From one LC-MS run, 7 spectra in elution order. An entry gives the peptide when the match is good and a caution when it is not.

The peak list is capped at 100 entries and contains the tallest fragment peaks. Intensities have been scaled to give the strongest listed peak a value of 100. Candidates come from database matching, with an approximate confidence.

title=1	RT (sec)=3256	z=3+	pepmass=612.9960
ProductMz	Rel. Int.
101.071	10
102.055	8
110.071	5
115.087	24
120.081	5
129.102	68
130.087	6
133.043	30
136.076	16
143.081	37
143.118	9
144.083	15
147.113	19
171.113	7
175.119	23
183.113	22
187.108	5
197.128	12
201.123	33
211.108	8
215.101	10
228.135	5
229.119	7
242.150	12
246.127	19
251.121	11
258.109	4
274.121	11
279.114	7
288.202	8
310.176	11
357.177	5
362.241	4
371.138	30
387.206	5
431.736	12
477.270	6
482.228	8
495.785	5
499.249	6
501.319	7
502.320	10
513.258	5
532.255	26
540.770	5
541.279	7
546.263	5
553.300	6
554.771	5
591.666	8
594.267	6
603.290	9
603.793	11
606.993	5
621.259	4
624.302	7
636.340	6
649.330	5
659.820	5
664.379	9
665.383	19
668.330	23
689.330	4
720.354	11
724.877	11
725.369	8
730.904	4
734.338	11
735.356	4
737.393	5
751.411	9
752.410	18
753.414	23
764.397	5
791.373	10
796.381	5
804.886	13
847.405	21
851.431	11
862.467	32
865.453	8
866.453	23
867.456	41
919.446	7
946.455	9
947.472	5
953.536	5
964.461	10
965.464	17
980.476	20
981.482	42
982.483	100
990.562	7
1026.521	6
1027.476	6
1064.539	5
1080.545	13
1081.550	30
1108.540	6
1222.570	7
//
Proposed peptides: {"M(+15.99)TKEDIIKPENLVYK": "probable"}
Identified fragments: 147.113 -> y1, 310.176 -> y2, 862.467 -> y7, 431.736 -> y7 2+, 990.562 -> y8, 495.785 -> y8 2+, 730.904 -> y12 2+, 621.259 -> b5, 734.338 -> b6, 129.102 -> y1-H2O, 130.087 -> y1-NH3, 649.330 -> b11-H2O 2+, 591.666 -> precursor-CH4SO 3+, 606.993 -> precursor-H2O 3+, 102.055 -> imm(E), 136.076 -> imm(Y)
Probably mixed in: EVC(+57.02)LLNQENIM(+15.99)DSKK (3+), giving 229.119 -> b2, 362.241 -> y3, 477.270 -> y4, 624.302 -> y5, 851.431 -> y7, 980.476 -> y8, 1222.570 -> y10

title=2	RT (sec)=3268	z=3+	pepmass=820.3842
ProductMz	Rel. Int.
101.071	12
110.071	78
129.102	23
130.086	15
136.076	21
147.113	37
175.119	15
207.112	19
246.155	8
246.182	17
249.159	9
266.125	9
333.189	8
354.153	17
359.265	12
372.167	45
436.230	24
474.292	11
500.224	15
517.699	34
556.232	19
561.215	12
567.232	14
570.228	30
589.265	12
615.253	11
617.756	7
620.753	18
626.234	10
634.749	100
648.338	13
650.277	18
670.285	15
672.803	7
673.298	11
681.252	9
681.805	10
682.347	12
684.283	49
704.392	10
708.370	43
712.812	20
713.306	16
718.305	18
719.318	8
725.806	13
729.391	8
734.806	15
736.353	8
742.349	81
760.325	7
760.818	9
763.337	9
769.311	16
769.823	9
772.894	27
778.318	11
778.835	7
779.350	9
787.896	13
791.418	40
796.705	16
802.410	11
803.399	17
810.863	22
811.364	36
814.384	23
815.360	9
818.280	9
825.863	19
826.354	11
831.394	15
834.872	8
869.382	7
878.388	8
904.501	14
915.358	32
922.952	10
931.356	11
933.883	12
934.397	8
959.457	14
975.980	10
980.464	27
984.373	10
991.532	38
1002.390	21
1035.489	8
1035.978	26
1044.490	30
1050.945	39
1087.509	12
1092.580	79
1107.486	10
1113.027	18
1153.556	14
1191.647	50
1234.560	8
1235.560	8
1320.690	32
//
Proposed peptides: {"AYHQDNADSHEVTSLSTEDLVK": "confident"}
Identified fragments: 147.113 -> y1, 246.182 -> y2, 359.265 -> y3, 474.292 -> y4, 704.392 -> y6, 791.418 -> y7, 904.501 -> y8, 991.532 -> y9, 1092.580 -> y10, 1191.647 -> y11, 1320.690 -> y12, 772.894 -> y14 2+, 922.952 -> y17 2+, 980.464 -> y18 2+, 1044.490 -> y19 2+, 1113.027 -> y20 2+, 742.349 -> y20 3+, 796.705 -> y21 3+, 372.167 -> b3, 500.224 -> b4, 615.253 -> b5, 915.358 -> b8, 1002.390 -> b9, 570.228 -> b10 2+, 634.749 -> b11 2+, 684.283 -> b12 2+, 734.806 -> b13 2+, 778.318 -> b14 2+, 834.872 -> b15 2+, 878.388 -> b16 2+, 1050.945 -> b19 2+, 1107.486 -> b20 2+, 129.102 -> y1-H2O, 130.086 -> y1-NH3, 1035.489 -> y19-H2O 2+, 1035.978 -> y19-NH3 2+, 354.153 -> b3-H2O, 984.373 -> b9-H2O, 561.215 -> b10-H2O 2+, 626.234 -> b11-NH3 2+, 725.806 -> b13-H2O 2+, 769.311 -> b14-H2O 2+, 825.863 -> b15-H2O 2+, 826.354 -> b15-NH3 2+, 869.382 -> b16-H2O 2+, 207.112 -> a2, 814.384 -> precursor-H2O 3+, 266.125 -> int. HQ, 101.071 -> imm(Q), 110.071 -> imm(H), 136.076 -> imm(Y)

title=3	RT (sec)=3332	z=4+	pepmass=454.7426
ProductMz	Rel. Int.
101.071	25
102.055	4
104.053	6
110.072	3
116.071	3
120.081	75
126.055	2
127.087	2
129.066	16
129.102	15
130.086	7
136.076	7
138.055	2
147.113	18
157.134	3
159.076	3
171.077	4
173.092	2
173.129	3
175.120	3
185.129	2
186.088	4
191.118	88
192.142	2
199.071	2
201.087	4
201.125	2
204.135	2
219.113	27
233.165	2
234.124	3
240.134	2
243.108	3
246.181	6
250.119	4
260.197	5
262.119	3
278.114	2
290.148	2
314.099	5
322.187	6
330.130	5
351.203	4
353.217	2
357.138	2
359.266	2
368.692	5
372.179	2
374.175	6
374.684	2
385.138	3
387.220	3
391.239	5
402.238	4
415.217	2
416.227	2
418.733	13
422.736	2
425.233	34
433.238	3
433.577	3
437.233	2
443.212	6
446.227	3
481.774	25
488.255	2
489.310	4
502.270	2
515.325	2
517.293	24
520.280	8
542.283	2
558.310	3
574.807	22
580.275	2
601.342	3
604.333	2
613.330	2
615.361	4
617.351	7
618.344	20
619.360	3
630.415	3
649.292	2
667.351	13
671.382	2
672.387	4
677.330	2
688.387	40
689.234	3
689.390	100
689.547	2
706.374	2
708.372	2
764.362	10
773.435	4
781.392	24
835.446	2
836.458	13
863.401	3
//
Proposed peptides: {"QKLPSNNGGFTAIHFGK": "confident"}
Identified fragments: 147.113 -> y1, 204.135 -> y2, 351.203 -> y3, 488.255 -> y4, 601.342 -> y5, 672.387 -> y6, 773.435 -> y7, 387.220 -> y7 2+, 574.807 -> y11 2+, 129.102 -> y1-H2O, 130.086 -> y1-NH3, 835.446 -> y16-H2O 2+, 240.134 -> b2-NH3, 120.081 -> b2-H2O 2+, 353.217 -> b3-NH3, 101.071 -> a1, 262.119 -> int. GGF, 322.187 -> int. AIH, 110.072 -> imm(H)
Probably mixed in: GANFEMLK (2+), giving 129.066 -> b2, 243.108 -> b3, 260.197 -> y2, 391.239 -> y3, 520.280 -> y4, 667.351 -> y5, 781.392 -> y6

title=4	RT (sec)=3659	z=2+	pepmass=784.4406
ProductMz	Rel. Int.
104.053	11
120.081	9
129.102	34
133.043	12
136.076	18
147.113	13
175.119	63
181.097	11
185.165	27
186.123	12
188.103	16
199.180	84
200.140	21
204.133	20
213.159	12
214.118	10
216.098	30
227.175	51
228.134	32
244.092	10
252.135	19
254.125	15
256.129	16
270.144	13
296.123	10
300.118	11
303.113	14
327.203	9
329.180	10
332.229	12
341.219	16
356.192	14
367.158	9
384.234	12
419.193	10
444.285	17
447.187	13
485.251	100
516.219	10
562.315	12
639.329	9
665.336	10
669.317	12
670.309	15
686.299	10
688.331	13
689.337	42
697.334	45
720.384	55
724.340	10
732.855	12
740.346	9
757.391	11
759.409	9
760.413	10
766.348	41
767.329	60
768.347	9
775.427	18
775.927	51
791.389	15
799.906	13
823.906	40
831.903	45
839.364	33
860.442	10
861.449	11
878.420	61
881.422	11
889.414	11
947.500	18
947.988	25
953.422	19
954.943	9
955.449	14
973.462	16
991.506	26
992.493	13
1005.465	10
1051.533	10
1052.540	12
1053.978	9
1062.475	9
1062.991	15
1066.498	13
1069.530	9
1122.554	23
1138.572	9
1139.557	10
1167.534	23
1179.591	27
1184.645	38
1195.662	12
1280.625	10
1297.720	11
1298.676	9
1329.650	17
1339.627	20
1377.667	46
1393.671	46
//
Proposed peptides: {"NRIPQSLILC(+57.02)PTR": "probable"}
Identified fragments: 175.119 -> y1, 759.409 -> y6, 1184.645 -> y10, 1297.720 -> y11, 384.234 -> b3, 1195.662 -> b10, 356.192 -> y3-NH3, 516.219 -> y4-NH3, 254.125 -> b2-NH3, 775.427 -> precursor-H2O 2+, 775.927 -> precursor-NH3 2+, 133.043 -> imm(C(cam))
Probably mixed in: LLNTM(+15.99)DPTAPGTMISNDTEKGK (3+), giving 147.113 -> y1, 204.133 -> y2, 227.175 -> b2, 332.229 -> y3, 341.219 -> b3, 562.315 -> y5, 791.389 -> y7, 878.420 -> y8, 973.462 -> b9, 991.506 -> y9, 1377.667 -> y13

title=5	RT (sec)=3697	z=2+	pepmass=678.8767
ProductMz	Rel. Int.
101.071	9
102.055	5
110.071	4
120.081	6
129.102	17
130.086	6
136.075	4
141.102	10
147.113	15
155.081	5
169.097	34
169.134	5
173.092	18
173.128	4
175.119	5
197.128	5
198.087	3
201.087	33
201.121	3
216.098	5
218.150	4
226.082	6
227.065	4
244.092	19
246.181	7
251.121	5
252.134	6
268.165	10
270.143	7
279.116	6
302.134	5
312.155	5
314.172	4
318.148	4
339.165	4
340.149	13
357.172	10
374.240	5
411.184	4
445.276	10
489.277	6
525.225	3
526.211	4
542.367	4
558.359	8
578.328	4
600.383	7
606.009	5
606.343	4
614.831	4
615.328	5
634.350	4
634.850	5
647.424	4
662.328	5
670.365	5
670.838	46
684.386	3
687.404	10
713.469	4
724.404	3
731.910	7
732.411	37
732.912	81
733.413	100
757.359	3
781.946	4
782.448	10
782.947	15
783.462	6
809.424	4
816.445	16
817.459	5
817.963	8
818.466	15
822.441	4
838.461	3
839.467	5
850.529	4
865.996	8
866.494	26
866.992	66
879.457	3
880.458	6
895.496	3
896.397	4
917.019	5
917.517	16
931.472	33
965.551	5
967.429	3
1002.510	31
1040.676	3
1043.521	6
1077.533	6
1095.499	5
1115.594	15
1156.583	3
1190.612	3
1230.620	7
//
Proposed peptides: {"MFIDHLSPLRK": "likely", "MFIDHISPLRK": "unlikely"}
Leucine and isoleucine cannot be told apart here.
Identified fragments under the best match: 147.113 -> y1, 600.383 -> y5, 713.469 -> y6, 850.529 -> y7, 965.551 -> y8, 279.116 -> b2, 757.359 -> b6, 129.102 -> y1-H2O, 130.086 -> y1-NH3, 251.121 -> a2, 670.365 -> precursor-NH3 2+, 110.071 -> imm(H), 120.081 -> imm(F)
Probably mixed in: QDLADEELAQVK (2+), giving 244.092 -> b2, 246.181 -> y2, 374.240 -> y3, 445.276 -> y4, 558.359 -> y5, 687.404 -> y6, 816.445 -> y7, 931.472 -> y8, 1002.510 -> y9, 1115.594 -> y10, 1230.620 -> y11

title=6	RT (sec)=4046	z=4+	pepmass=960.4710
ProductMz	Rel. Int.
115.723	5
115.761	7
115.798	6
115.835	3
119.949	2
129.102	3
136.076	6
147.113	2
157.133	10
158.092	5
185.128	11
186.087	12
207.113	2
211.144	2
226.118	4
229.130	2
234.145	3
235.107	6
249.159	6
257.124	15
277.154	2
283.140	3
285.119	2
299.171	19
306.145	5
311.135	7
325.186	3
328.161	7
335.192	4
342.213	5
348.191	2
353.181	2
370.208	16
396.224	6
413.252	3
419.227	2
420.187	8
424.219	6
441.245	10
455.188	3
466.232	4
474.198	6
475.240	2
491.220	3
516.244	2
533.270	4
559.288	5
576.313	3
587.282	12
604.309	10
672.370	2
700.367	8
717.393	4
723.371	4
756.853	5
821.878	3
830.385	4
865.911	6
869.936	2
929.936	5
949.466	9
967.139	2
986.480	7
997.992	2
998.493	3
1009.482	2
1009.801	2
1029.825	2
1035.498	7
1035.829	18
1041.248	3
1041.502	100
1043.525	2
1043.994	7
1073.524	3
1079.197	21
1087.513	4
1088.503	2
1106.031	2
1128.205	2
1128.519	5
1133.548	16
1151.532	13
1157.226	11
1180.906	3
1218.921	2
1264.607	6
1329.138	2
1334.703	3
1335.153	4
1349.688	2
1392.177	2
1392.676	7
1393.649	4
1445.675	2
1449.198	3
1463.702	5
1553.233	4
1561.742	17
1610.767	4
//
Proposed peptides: {"LANAAYIPQNDNTNKTDQQKFAQIDSPESGIMTSK": "confident"}
Identified fragments: 147.113 -> y1, 234.145 -> y2, 335.192 -> y3, 466.232 -> y4, 723.371 -> y7, 949.466 -> y9, 475.240 -> y9 2+, 1151.532 -> y11, 1264.607 -> y12, 1392.676 -> y13, 1463.702 -> y14, 1610.767 -> y15, 869.936 -> y16 2+, 997.992 -> y18 2+, 1106.031 -> y20 2+, 1392.177 -> y25 2+, 1449.198 -> y26 2+, 1561.742 -> y28 2+, 1041.502 -> y28 3+, 1079.197 -> y29 3+, 1133.548 -> y30 3+, 1157.226 -> y31 3+, 1180.906 -> y32 3+, 1218.921 -> y33 3+, 185.128 -> b2, 299.171 -> b3, 370.208 -> b4, 441.245 -> b5, 604.309 -> b6, 717.393 -> b7, 1087.513 -> b30 3+, 129.102 -> y1-H2O, 1553.233 -> y28-NH3 2+, 353.181 -> b4-NH3, 424.219 -> b5-NH3, 587.282 -> b6-NH3, 700.367 -> b7-NH3, 157.133 -> a2, 342.213 -> a4, 413.252 -> a5, 576.313 -> a6, 158.092 -> int. AN-CO, 186.087 -> int. AN, 207.113 -> int. AY-CO, 211.144 -> int. IP, 226.118 -> int. PQ, 229.130 -> int. QQ-CO, 235.107 -> int. AY, 249.159 -> int. YI-CO, 257.124 -> int. QQ, 277.154 -> int. YI, 306.145 -> int. AAY, 328.161 -> int. ANAA, 348.191 -> int. AYI, 419.227 -> int. AAYI, 420.187 -> int. NAAY, 455.188 -> int. PQND, 136.076 -> imm(Y), 998.493 -> y18 2+ 13C

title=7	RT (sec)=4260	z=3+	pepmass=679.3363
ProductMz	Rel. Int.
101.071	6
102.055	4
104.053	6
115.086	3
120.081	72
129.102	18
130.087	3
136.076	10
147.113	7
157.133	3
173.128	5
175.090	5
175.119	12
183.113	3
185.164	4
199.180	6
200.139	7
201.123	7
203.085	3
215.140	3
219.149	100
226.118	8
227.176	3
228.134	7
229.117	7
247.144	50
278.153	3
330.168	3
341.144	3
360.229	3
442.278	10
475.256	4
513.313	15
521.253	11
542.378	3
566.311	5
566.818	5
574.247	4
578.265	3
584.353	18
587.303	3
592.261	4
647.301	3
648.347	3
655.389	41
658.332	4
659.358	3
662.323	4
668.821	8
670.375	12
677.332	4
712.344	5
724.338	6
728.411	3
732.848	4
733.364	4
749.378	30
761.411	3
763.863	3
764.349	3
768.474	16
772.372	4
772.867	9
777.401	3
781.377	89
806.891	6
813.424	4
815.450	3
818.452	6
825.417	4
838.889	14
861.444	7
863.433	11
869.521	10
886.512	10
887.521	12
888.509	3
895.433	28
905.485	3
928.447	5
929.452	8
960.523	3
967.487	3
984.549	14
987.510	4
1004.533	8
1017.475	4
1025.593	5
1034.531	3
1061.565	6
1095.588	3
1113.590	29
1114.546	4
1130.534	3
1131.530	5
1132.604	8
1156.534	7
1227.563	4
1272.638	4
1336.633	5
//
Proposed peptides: {"FVLDPQGNMEKENLM(+15.99)VR": "confident"}
Identified fragments: 175.119 -> y1, 648.347 -> y5, 905.485 -> y7, 1034.531 -> y8, 1336.633 -> y11, 668.821 -> y11 2+, 732.848 -> y12 2+, 781.377 -> y13 2+, 838.889 -> y14 2+, 895.433 -> y15 2+, 247.144 -> b2, 360.229 -> b3, 475.256 -> b4, 584.353 -> y5-CH4SO, 1272.638 -> y11-CH4SO, 724.338 -> y12-NH3 2+, 749.378 -> y13-CH4SO 2+, 772.372 -> y13-H2O 2+, 772.867 -> y13-NH3 2+, 806.891 -> y14-CH4SO 2+, 863.433 -> y15-CH4SO 2+, 219.149 -> a2, 200.139 -> int. NL-CO, 201.123 -> int. LD-CO, 226.118 -> int. PQ, 228.134 -> int. NL, 229.117 -> int. LD, 341.144 -> int. DPQ, 101.071 -> imm(Q), 102.055 -> imm(E), 104.053 -> imm(M), 120.081 -> imm(F)

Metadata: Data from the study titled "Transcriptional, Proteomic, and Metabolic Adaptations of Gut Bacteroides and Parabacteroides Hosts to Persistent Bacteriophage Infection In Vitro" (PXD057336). Protein cleavage by trypsin. Spectra were recorded on Orbitrap Exploris 480 using HCD fragmentation.